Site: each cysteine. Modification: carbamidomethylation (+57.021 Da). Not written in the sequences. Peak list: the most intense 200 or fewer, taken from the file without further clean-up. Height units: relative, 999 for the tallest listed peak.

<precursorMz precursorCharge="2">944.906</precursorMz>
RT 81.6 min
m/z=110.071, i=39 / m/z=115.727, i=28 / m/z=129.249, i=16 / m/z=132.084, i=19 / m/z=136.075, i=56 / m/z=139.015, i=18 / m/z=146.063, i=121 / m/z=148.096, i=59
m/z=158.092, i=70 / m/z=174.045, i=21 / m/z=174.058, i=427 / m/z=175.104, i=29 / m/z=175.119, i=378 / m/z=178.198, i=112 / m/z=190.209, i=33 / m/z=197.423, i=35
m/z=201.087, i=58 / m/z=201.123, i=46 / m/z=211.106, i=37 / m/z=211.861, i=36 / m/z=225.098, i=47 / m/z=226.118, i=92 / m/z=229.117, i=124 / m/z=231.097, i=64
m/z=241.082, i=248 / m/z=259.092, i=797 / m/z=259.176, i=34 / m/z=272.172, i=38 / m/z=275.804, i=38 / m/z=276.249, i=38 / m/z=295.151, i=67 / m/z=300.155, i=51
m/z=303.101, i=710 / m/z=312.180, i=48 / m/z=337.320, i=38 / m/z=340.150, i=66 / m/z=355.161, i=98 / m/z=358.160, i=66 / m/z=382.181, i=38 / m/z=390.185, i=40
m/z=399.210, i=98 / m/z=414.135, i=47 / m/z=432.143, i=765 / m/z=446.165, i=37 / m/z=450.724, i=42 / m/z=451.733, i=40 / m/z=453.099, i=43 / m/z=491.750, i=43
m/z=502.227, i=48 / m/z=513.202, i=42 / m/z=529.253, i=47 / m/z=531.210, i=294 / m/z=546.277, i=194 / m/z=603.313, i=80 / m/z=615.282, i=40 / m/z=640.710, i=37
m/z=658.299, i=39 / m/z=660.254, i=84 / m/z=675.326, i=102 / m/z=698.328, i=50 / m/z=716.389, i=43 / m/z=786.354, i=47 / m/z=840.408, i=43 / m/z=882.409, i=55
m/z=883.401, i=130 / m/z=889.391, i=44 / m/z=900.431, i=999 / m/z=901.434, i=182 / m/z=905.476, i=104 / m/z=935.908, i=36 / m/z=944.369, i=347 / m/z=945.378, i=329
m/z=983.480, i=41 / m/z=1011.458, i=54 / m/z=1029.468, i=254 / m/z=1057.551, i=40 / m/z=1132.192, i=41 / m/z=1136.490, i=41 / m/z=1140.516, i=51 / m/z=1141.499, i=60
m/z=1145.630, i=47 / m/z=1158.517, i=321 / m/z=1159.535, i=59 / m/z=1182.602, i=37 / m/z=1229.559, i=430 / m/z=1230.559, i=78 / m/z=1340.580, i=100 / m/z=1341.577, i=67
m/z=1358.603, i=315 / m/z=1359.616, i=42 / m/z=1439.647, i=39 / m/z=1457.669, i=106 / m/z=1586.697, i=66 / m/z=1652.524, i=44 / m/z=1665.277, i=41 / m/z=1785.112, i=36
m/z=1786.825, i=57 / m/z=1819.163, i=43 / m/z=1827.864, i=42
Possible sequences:
1. [Acetyl]-MEEVEAEEPQEFSHR (99%)
Modifications: acetylation on the N-terminus; Formula: C79H117N21O31S; Calculated mass: 1887.7945 Da; Intensity explained: 77%; Bonds covered: 13 of 14; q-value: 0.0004; Observed mass: 1887.797 Da
Peak identities: 110.071 -> H immonium, 146.063 -> a1, 158.092 -> y1-NH3, 174.058 -> b1, 175.119 -> y1, 201.087 -> int(EA), 201.123 -> int(EV-CO), 225.098 -> int(SH), 226.118 -> int(PQ), 229.117 -> int(EV), 231.097 -> int(EE-CO), 241.082 -> int(EE-H2O), 259.092 -> int(EE), 295.151 -> y2-NH3, 300.155 -> int(VEA), 303.101 -> b2, 312.180 -> y2, 340.150 -> int(EEV-H2O), 355.161 -> int(EPQ), 358.160 -> int(EEV), 382.181 -> y3-NH3, 399.210 -> y3, 414.135 -> b3-H2O, 432.143 -> b3, 450.724 -> y7^2, 502.227 -> int(PQEF), 513.202 -> b4-H2O, 529.253 -> y4-NH3, 531.210 -> b4, 546.277 -> y4, 615.282 -> y10^2, 658.299 -> y5-NH3, 660.254 -> b5, 675.326 -> y5, 786.354 -> y6-NH3, 883.401 -> y7-NH3, 900.431 -> y7, 901.434 -> y7 13C, 935.908 -> p-H2O^2, 1011.458 -> y8-H2O, 1029.468 -> y8, 1140.516 -> y9-H2O, 1141.499 -> y9-NH3, 1158.517 -> y9, 1229.559 -> y10, 1230.559 -> y10 13C, 1340.580 -> y11-H2O, 1341.577 -> y11-H2O 13C, 1358.603 -> y11, 1359.616 -> y11 13C, 1439.647 -> y12-H2O, 1457.669 -> y12, 1586.697 -> y13

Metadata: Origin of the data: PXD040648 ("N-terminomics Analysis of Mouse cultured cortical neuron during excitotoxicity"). This sample is of Mus musculus origin. The enzyme used for digestion was trypsin. Instrument: LTQ Orbitrap, HCD.